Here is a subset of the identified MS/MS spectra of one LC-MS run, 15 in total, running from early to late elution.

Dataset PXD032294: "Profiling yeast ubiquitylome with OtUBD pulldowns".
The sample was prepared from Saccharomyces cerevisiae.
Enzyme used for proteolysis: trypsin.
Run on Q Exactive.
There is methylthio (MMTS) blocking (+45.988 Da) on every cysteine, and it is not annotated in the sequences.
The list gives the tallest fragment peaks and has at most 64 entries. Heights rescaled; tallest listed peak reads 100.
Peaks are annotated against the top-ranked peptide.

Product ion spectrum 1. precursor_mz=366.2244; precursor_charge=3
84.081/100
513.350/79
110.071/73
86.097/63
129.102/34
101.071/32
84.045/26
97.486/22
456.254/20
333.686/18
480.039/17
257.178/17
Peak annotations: {"y4": 513.350, "y4^2": 257.178, "b4": 456.254, "y1-H2O": 129.102, "imm. Q-NH3": 84.045, "imm. K-NH3": 84.081, "imm. L/I": 86.097, "imm. Q": 101.071}
Interpretation: KQQAQPLRK
Chance of being right: 0.90
Runners-up: none

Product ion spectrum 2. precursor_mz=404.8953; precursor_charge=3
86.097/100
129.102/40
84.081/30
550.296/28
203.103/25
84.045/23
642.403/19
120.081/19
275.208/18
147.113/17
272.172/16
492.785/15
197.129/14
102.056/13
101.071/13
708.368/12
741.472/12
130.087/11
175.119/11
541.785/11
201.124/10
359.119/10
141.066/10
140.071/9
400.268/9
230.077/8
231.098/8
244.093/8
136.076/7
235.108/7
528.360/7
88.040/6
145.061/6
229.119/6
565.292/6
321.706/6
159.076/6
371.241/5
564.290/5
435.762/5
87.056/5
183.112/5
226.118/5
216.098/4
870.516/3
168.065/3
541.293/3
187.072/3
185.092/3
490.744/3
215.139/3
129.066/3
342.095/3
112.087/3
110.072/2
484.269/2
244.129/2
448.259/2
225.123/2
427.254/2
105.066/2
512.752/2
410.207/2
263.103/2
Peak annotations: {"y1 +R": 175.119, "y2 +P": 272.172, "y3 +K": 400.268, "y4 +K": 528.360, "y5 +N": 642.403, "y5^2": 321.706, "y6 +V": 741.472, "y6^2": 371.241, "y7 +E": 870.516, "y7^2": 435.762, "y8^2 +N": 492.785, "y9^2 +D": 550.296, "b2 +ID": 229.119, "y7-NH3^2": 427.254, "y8-NH3^2": 484.269, "y9-H2O^2": 541.293, "y9-NH3^2": 541.785, "a2": 201.124, "internal NE-CO": 216.098, "internal DN": 230.077, "internal NE": 244.093, "internal DNE": 359.119, "imm. E-H2O": 84.045, "imm. K-NH3": 84.081, "imm. L/I": 86.097, "imm. N": 87.056, "imm. D": 88.040, "imm. E": 102.056, "imm. R-NH3": 112.087}
Interpretation: IDNEVNKKPR
Chance of being right: 0.99
Runners-up: none

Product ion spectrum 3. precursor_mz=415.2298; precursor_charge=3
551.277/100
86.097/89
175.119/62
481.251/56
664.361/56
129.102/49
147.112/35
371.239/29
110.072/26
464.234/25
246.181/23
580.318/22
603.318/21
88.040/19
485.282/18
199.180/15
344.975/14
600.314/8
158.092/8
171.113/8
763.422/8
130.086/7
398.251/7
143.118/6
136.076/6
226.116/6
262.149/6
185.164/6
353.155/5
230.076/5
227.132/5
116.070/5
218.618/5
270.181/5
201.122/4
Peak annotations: {"y1 +R": 175.119, "y2 +S": 262.149, "y5 +STT": 551.277, "y6 +I": 664.361, "y7 +V": 763.422, "b4": 481.251, "b5 +V": 580.318, "y1-NH3": 158.092, "b2-NH3": 226.116, "internal IS": 201.122, "internal NTH": 353.155, "imm. L/I": 86.097, "imm. H": 110.072}
Interpretation: KNTHVISTTSR
Chance of being right: 0.99
Runners-up: none

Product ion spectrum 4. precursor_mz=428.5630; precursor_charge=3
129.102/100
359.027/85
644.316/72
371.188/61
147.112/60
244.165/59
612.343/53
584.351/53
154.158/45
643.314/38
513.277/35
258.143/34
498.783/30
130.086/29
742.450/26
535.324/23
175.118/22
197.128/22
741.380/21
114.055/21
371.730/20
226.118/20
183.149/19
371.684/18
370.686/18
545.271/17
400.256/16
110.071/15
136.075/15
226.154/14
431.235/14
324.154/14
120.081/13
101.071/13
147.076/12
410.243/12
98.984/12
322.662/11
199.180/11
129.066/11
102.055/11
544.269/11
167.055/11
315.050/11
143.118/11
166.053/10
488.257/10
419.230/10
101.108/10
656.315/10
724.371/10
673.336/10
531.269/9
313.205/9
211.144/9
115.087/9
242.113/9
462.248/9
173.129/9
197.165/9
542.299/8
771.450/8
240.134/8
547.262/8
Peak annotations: {"y1 +K": 147.112, "y4 +PYK": 535.324, "y6 +VH": 771.450, "y8^2 +PQ": 498.783, "y9^2 +S": 542.299, "b1 +[Acetyl]-A": 114.055, "y1-H2O": 129.102, "y1-NH3": 130.086, "imm. Q": 101.071, "imm. K": 101.108, "imm. H": 110.071, "imm. Y": 136.075}
Interpretation: [Acetyl]-ASSPQVHPYKK
Chance of being right: 0.90
Runners-up: none

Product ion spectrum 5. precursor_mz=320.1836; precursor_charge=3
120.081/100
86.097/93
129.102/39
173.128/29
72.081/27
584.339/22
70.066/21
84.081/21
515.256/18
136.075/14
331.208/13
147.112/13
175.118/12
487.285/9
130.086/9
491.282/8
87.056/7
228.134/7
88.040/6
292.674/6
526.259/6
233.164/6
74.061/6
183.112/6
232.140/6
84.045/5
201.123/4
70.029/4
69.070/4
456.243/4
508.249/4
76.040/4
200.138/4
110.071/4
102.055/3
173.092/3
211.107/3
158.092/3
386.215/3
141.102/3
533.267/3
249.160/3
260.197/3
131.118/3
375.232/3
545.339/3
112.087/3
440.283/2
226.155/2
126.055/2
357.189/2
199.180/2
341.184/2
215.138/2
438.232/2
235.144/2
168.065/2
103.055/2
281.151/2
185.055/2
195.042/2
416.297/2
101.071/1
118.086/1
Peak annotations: {"y1 +K": 147.112, "y1^2": 74.061, "y4 +PKD": 487.285, "y5 +P": 584.339, "y5^2": 292.674, "y1-H2O": 129.102, "y1-NH3": 130.086, "y4-H2O^2": 235.144, "y6-NH3^2": 341.184, "b3-H2O": 357.189, "a2": 233.164, "internal IN-CO": 200.138, "internal PK": 226.155, "internal IN": 228.134, "internal PPKD": 438.232, "imm. P": 70.066, "imm. K-NH3": 84.081, "imm. L/I": 86.097, "imm. N": 87.056, "imm. D": 88.040, "imm. F": 120.081}
Interpretation: FINPPKDK
Chance of being right: 0.90
Runners-up: none

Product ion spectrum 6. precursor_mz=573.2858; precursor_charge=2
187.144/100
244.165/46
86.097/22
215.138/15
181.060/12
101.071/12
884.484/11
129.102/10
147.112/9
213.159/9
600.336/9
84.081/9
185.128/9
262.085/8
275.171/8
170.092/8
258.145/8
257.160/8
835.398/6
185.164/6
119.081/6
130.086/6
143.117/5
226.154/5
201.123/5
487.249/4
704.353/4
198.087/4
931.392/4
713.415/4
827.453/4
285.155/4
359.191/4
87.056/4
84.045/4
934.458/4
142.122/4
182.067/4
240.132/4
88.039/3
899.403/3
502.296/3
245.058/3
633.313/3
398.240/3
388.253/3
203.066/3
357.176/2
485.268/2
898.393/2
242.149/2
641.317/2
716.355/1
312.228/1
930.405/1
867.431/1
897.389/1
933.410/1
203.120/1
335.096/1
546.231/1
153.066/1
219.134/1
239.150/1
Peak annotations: {"y1 +K": 147.112, "y2 +P": 244.165, "y3 +D": 359.191, "y4 +Q": 487.249, "y5 +L": 600.336, "y6 +L": 713.415, "y7 +N": 827.453, "y8 +G": 884.484, "b2 +NM[Oxidation]": 262.085, "b5 +GNL": 546.231, "y1-H2O": 129.102, "y1-NH3": 130.086, "y2-H2O": 226.154, "b2-CH4SO": 198.087, "b2-NH3": 245.058, "a1": 87.056, "internal GNL": 285.155, "internal LQD": 357.176, "internal GNLL": 398.240, "imm. Q-NH3": 84.045, "imm. K-NH3": 84.081, "imm. L/I": 86.097, "imm. D": 88.039, "imm. Q": 101.071}
Interpretation: NM[Oxidation]GNLLQDPK
Chance of being right: 0.99
Runners-up: none

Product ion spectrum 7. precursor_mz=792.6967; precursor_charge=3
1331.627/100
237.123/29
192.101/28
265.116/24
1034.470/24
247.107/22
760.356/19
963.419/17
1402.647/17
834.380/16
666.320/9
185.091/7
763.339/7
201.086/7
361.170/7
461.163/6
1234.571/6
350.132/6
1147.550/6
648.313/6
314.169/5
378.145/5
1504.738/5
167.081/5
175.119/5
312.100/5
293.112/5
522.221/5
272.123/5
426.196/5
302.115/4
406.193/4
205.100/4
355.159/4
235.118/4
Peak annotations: {"y5": 648.313, "y6 +D": 763.339, "y7 +A": 834.380, "y8 +E": 963.419, "y9 +A": 1034.470, "y10 +L": 1147.550, "y11 +S": 1234.571, "y12 +P": 1331.627, "y12^2": 666.320, "y13 +A": 1402.647, "b2 +YT": 265.116, "b2-H2O": 247.107, "b3-H2O": 378.145, "a2": 237.123, "internal PS-H2O": 167.081, "internal PS": 185.091, "internal AE": 201.086, "internal AEA": 272.123, "internal LAE": 314.169, "internal STTA": 361.170}
Interpretation: YTMSTTSTTAPSLAEADDEKEK
Chance of being right: 0.90
Runners-up: none

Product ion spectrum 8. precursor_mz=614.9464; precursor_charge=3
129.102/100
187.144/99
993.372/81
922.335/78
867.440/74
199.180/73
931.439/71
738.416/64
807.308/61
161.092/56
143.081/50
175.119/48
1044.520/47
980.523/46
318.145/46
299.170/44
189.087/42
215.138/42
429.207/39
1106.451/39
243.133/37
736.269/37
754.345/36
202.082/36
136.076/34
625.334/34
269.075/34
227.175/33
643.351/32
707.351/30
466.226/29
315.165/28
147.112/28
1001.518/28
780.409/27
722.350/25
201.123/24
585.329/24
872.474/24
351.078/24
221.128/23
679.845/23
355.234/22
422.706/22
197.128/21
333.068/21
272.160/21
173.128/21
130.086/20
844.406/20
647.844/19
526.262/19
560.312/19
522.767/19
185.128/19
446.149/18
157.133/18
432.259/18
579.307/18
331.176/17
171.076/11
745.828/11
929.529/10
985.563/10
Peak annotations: {"y1 +R": 175.119, "y4 +TVG": 432.259, "y5 +Q": 560.312, "y6 +M[Oxidation]": 707.351, "y7 +H": 844.406, "y7^2": 422.706, "y8 +S": 931.439, "y8^2": 466.226, "y9 +I": 1044.520, "y9^2": 522.767, "y10^2 +I": 579.307, "y12^2 +NS": 679.845, "y13^2 +C": 754.345, "b2 +ST": 189.087, "y6-CH4SO": 643.351, "y7-CH4SO": 780.409, "y8-CH4SO": 867.440, "y9-CH4SO": 980.523, "y12-CH4SO^2": 647.844, "y13-NH3^2": 745.828, "b2-H2O": 171.076, "b3-H2O": 318.145, "a2": 161.092, "internal NSI": 315.165, "internal CNS-H2O": 333.068, "internal CNS": 351.078}
Interpretation: STFCNSIISHM[Oxidation]QTVGR
Chance of being right: 0.99
Runners-up: none

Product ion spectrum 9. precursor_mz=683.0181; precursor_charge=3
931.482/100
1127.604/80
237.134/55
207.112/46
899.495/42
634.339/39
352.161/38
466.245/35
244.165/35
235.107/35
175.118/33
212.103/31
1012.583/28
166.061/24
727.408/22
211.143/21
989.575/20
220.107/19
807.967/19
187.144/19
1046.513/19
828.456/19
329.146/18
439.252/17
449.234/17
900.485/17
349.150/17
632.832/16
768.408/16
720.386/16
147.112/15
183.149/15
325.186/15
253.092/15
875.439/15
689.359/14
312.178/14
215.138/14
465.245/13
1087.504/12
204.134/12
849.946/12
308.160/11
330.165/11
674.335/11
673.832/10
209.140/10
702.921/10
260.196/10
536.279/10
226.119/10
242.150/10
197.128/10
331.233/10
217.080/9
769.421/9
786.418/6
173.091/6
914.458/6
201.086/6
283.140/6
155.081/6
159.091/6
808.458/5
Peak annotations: {"y1 +R": 175.118, "y2 +H": 312.178, "y3 +H": 449.234, "y6 +GTI": 720.386, "y8 +PN": 931.482, "y8^2": 466.245, "y9 +D": 1046.513, "y15^2": 849.946, "b2 +YA": 235.107, "b3 +N": 349.150, "y8-NH3": 914.458, "a2": 207.112, "internal ANP": 283.140, "internal NPL": 325.186, "internal LDT": 330.165, "internal PLLD": 439.252}
Interpretation: YANPLLDTLDPNGTIHHR
Chance of being right: 0.90
Runners-up: none

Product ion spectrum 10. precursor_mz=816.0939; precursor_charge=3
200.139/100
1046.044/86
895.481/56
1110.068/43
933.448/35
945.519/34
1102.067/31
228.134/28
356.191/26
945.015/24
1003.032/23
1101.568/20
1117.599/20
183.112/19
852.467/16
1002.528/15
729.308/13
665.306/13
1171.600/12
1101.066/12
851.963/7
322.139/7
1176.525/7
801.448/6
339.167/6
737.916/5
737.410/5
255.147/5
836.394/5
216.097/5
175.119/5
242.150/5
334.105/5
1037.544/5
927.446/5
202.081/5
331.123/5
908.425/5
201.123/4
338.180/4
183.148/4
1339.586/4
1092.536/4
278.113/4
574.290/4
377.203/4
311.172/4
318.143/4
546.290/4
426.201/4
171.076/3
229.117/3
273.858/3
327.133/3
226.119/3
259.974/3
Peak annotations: {"y1 +R": 175.119, "y10": 1117.599, "y13^2 +SLR": 737.410, "y14^2 +Q": 801.448, "y15^2 +T": 851.963, "y16^2 +S": 895.481, "y17^2 +V": 945.015, "y18^2 +D": 1002.528, "y19^2 +S": 1046.044, "y20^2 +Q": 1110.068, "b2 +NL": 228.134, "b3 +Q": 356.191, "y2-NH3": 255.147, "y20-H2O^2": 1101.066, "y20-NH3^2": 1101.568, "b3-H2O": 338.180, "b3-NH3": 339.167, "b4-NH3": 426.201, "a2": 200.139, "internal SL-H2O": 183.112, "internal SL": 201.123, "internal SN": 202.081, "internal QS": 216.097, "internal LQ": 242.150, "internal FSS": 322.139, "internal QSD": 331.123, "y13^2 13C": 737.916, "y17^2 13C": 945.519, "y18^2 13C": 1003.032, "y20-NH3^2 13C": 1102.067}
Interpretation: NLQSDVSTQSLRPVFSSNTLPR
Chance of being right: 0.90
Runners-up: none

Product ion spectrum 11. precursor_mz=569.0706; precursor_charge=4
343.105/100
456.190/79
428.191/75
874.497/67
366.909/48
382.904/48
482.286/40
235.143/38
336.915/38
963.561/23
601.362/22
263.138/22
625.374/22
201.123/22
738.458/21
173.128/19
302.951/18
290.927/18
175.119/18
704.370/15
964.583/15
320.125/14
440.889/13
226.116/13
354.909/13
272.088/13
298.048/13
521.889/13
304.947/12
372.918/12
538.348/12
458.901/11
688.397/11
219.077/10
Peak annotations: {"y1 +R": 175.119, "y4 +HLI": 538.348, "y5 +S": 625.374, "y6 +L": 738.458, "y8 +PQ": 963.561, "y8^2": 482.286, "b2 +IS": 201.123, "b14^2": 704.370, "a2": 173.128}
Interpretation: ISDSLVSLHSLSAPQLSHLIR
Chance of being right: 0.90
Runners-up: none

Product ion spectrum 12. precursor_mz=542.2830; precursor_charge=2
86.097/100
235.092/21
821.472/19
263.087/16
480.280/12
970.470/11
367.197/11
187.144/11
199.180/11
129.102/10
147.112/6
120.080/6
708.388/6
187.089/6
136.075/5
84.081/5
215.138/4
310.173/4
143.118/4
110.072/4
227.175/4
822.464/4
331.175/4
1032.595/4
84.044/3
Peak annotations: {"y1 +K": 147.112, "y2 +Y": 310.173, "y3 +G": 367.197, "y4 +L": 480.280, "y6 +LD": 708.388, "y7 +L": 821.472, "y8 +C": 970.470, "b2 +LC": 263.087, "y1-H2O": 129.102, "a2": 235.092, "internal LL-CO": 199.180, "internal LL": 227.175, "imm. K-NH3": 84.081, "imm. L/I": 86.097, "imm. Y": 136.075}
Interpretation: LCLLDLGYK
Chance of being right: 0.99
Runners-up: none

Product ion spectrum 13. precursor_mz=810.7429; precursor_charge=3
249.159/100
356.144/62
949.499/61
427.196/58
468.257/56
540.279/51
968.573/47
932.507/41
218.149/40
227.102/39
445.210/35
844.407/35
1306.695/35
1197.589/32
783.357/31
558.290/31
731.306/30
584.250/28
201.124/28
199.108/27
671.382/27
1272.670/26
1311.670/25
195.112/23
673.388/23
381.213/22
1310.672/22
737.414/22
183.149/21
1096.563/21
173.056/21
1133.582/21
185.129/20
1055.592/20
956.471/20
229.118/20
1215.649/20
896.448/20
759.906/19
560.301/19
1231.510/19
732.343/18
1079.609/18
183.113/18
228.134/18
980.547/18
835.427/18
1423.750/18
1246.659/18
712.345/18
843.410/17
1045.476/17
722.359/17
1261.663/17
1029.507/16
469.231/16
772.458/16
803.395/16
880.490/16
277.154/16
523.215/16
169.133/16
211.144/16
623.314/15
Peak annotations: {"y2 +AK": 218.149, "y3 +Y": 381.213, "y6 +KLD": 737.414, "y8 +PD": 949.499, "y10 +TM[Oxidation]": 1197.589, "y11 +I": 1310.672, "y12 +I": 1423.750, "b2 +YL": 277.154, "y2-NH3": 201.124, "y7-NH3": 835.427, "y10-CH4SO": 1133.582, "y11-CH4SO": 1246.659, "a2": 249.159, "internal PEE": 356.144, "internal LPEE": 469.231, "y11 13C": 1311.670}
Interpretation: YLPEEIDFIITM[Oxidation]PDKLDYAK
Chance of being right: 0.90
Runners-up: none

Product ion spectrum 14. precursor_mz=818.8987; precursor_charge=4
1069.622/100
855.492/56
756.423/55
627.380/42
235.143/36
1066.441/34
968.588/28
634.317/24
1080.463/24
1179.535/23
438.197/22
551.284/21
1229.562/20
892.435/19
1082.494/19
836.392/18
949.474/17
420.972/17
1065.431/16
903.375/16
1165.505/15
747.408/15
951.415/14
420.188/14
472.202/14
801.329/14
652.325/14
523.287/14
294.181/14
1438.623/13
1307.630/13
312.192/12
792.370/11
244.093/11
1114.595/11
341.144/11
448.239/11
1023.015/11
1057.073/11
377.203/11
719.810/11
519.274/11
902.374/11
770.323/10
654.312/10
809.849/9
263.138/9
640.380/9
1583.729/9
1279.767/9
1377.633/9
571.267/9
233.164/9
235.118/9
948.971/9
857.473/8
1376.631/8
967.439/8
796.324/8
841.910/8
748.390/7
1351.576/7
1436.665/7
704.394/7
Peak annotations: {"y3 +TEK": 377.203, "y4 +A": 448.239, "y5 +A": 519.274, "y8 +STE": 836.392, "y9 +D": 951.415, "y10 +E": 1080.463, "y11 +V": 1179.535, "y12 +K": 1307.630, "y12^2": 654.312, "y13 +E": 1436.665, "y14 +F": 1583.729, "y14^2": 792.370, "y15^2 +V": 841.910, "y16^2 +T": 892.435, "y17^2 +I": 948.971, "b2 +VY": 263.138, "b10": 1082.494, "b11 +F": 1229.562, "b12 +F": 1376.631, "b24^2": 1377.633, "a2": 235.143, "y17^2 13C": 949.474}
Interpretation: VYPHQQNTGGFFITVFEKVEDSTEAATEK
Chance of being right: 0.99
Runners-up: none

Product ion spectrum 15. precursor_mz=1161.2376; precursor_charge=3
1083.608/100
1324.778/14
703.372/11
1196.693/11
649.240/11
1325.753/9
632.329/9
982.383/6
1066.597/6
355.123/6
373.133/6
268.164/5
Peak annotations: {"y6": 632.329, "y7 +A": 703.372, "y11": 1083.608, "y12 +L": 1196.693, "y14 +GA": 1324.778, "b3 +EDQ": 373.133, "b5 +EF": 649.240, "b7 +FW": 982.383, "y11-NH3": 1066.597, "b3-H2O": 355.123, "internal PVA": 268.164}
Interpretation: EDQEFFWNNLDSIDAFSVGALPVALANVTGNK
Chance of being right: 0.90
Runners-up: none